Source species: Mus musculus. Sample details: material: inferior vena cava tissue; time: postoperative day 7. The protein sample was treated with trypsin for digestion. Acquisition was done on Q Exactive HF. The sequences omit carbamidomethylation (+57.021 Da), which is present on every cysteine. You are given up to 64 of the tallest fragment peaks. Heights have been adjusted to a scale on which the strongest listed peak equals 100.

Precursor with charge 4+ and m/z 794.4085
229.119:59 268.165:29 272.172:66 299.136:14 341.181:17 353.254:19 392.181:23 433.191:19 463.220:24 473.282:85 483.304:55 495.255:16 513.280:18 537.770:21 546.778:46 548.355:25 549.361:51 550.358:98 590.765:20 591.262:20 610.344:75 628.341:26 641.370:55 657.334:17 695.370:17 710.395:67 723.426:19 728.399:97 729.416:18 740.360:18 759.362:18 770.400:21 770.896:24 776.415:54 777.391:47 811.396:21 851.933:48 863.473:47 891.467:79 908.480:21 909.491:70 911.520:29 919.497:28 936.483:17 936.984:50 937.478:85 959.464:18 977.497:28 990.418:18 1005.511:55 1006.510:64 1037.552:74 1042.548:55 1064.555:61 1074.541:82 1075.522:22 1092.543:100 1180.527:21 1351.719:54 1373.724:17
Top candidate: RQVVSASYNSPIGLYSTSNIQDALHGQLR
Reliability: 0.90
Alternatives: none close
Modifications: none | Elemental formula: C137H220N42O45 | Precursor error: -5.3 ppm | Intensity explained: 62% | Protein: PDZ and LIM domain protein 3 (Pdlim3, O70209) | Species: Mus musculus | Observed mass: 3173.605 Da | Residues the ladder does not order: R1-V4, S5-A6, P11-I12, S16-T17, S18-I20, D22-A23, G26-R29
Identified fragments: 268.165 is internal-PIG, 299.136 is internal-NSP, 473.282 is y4, 483.304 is b4, 537.770 is b10-H2O^2, 546.778 is b10^2, 610.344 is y5, 641.370 is b6, 710.395 is b7-H2O, 723.426 is y6, 728.399 is b7, 770.400 is y14^2, 770.896 is y14^2 isotope, 851.933 is y15^2, 863.473 is a8, 891.467 is b8, 908.480 is y16^2, 909.491 is y8, 936.984 is y17^2, 937.478 is y17^2 isotope, 1005.511 is b9, 1006.510 is b9 isotope, 1037.552 is y9, 1064.555 is a10, 1074.541 is b10-H2O, 1075.522 is b10-NH3, 1092.543 is b10, 1351.719 is y12